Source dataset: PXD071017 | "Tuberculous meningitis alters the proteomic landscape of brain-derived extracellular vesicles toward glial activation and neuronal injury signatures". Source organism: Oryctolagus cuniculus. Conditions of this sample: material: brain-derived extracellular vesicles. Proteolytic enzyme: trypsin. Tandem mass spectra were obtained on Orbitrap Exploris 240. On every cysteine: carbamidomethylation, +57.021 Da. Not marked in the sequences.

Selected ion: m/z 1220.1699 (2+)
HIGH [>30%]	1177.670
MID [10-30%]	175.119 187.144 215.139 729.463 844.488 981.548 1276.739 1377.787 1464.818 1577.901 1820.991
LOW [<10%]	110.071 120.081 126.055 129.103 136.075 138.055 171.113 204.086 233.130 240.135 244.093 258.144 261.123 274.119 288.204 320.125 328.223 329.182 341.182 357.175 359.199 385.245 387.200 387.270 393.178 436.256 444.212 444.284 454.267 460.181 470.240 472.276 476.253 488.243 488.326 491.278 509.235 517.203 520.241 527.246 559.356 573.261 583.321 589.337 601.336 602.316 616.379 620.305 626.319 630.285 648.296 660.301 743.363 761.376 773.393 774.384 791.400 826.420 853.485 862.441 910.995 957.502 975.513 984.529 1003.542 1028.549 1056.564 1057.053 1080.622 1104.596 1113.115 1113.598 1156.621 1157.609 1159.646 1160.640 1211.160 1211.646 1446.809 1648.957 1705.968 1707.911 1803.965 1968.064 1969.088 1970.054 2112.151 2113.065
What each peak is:
y1 +R	175.119
y2 +I	288.204
y3 +V	387.270
y4 +T	488.326
y5 +A	559.356
y6 +G	616.379
y7 +L	729.463
y8 +D	844.488
y9 +H	981.548
y10 +V	1080.622
y11 +P	1177.670
y12 +V	1276.739
y13 +T	1377.787
y14 +S	1464.818
y15 +L	1577.901
y16 +A	1648.957
y17 +G	1705.968
y17++	853.485
y18 +N[Deamidated]	1820.991
y18++	910.995
y19 +F	1968.064
y19++	984.529
y21++ +GS	1056.564
y22++ +I	1113.115
b2 +TI	215.139
b3 +I	328.223
b4 +G	385.245
b5 +S	472.276
b8 +FN[Deamidated]G	791.400
b9 +A	862.441
b10 +L	975.513
y11-H2O	1159.646
y11-NH3	1160.640
y14-H2O	1446.809
y18-NH3	1803.965
y22-NH3++	1104.596
b5-H2O	454.267
b6-H2O	601.336
b8-H2O	773.393
b10-H2O	957.502
a2	187.144
a5	444.284
p-H2O++	1211.160
p-NH3++	1211.646
IG internal	171.113
IGS-H2O internal	240.135
N[Deamidated]GA internal	244.093
IGS internal	258.144
FN[Deamidated]G internal	320.125
GALS internal	329.182
N[Deamidated]GAL internal	357.175
imm(H)	110.071
imm(F)	120.081
Best hit: TIIGSFN[Deamidated]GALSTVPVHDLGATVIR (secure)
PTMs: deamidation on N7; Calculated mass: 2438.3169 Da; Precursor error: +3.4 ppm; Bonds covered: 22 of 23; Taxon: Oryctolagus cuniculus